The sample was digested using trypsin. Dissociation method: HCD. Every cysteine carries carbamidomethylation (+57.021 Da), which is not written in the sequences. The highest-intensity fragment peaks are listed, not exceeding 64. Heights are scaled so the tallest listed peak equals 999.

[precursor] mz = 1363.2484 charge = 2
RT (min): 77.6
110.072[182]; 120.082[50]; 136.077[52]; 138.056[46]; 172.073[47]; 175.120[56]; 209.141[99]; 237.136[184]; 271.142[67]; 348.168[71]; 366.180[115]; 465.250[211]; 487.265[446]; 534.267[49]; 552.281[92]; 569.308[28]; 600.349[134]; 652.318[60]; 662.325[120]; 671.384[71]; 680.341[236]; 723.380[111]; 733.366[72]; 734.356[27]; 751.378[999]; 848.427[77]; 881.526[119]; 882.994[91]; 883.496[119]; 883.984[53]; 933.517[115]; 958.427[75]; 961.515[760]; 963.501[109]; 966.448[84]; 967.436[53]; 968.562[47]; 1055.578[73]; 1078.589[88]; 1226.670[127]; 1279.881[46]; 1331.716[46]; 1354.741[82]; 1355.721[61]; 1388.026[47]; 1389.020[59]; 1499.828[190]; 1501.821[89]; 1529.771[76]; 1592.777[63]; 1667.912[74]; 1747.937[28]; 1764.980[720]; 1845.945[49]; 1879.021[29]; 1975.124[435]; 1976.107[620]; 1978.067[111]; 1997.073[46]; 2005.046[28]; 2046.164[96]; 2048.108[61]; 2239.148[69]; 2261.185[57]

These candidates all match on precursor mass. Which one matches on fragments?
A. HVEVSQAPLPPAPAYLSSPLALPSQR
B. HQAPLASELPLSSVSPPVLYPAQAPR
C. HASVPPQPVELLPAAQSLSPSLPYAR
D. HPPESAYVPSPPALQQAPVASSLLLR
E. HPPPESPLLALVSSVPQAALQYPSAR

A, peptide HVEVSQAPLPPAPAYLSSPLALPSQR. b and y ions matched in the spectrum: 22 for A, 2 for B, 1 for C, 1 for D and 1 for E.

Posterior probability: 99%
Fragment ions: 110.07 [imm H]; 136.08 [imm Y]; 175.12 [y1]; 209.14 [a2]; 237.14 [b2]; 348.17 [b3-H2O]; 366.18 [b3]; 465.25 [b4]; 487.27 [y4]; 534.27 [b5-H2O]; 552.28 [b5]; 600.35 [y5]; 662.33 [b6-H2O]; 671.38 [y6]; 680.34 [b6]; 723.38 [a7]; 733.37 [b7-H2O]; 734.36 [b7-NH3]; 751.38 [b7]; 848.43 [b8]; 881.53 [y8]; 882.99 [y17++]; 883.50 [y17++ iso1]; 933.52 [a9]; 961.52 [b9]; 968.56 [y9]; 1055.58 [y10]; 1078.59 [y21-H2O++]; 1226.67 [b12]; 1354.74 [p-NH3++]; 1499.83 [y14]; 1667.91 [y16]; 1747.94 [y17-NH3]; 1764.98 [y17]; 1975.12 [y19]; 2046.16 [y20]